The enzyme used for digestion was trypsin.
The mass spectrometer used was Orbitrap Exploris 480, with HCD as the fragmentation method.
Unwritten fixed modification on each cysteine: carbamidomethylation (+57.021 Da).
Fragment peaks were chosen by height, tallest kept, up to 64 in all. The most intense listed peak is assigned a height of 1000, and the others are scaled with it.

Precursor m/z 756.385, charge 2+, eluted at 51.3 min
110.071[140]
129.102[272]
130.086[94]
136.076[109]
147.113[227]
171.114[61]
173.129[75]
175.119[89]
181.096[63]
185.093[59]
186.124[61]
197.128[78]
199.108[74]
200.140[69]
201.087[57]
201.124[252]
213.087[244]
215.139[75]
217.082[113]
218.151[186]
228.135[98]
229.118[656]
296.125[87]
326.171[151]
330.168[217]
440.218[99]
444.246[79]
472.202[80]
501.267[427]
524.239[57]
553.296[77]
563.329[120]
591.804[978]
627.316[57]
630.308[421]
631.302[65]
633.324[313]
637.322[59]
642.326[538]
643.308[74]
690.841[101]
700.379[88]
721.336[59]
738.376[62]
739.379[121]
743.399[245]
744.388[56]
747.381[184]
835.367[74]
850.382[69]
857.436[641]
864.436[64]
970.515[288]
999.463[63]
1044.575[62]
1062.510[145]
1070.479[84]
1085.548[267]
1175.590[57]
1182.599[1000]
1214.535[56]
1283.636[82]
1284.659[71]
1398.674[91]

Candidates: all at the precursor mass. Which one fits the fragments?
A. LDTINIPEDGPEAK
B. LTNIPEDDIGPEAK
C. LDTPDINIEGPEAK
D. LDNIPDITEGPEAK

Answer: C
Compare the matched b and y ions: 11 for A, 7 for B, 16 for C and 10 for D.

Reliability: firm, 99%
Peaks accounted for: y11 (1182.599); y11++ (591.804); b2 (229.118); y8 (857.436); y12++ (642.326); y5 (501.267); y6 (630.308); y12-H2O++ (633.324); y9 (970.515); y1-H2O (129.102); y10 (1085.548); a2 (201.124); y7 (743.399); internal PD (213.087); y1 (147.113); b3 (330.168); y2 (218.151); p-H2O++ (747.381); internal PDI (326.171); internal DT (217.082); y13-H2O++ (690.841); internal IN (228.135); y1-NH3 (130.086); y13 (1398.674); y12 (1283.636); y4 (444.246); internal PDINI (553.296); internal TP (199.108); y2-H2O (200.140); internal TP-H2O (181.096); internal TP-CO (171.114); b6-H2O (637.322); internal PD-CO (185.093); internal EA (201.087); b5-H2O (524.239)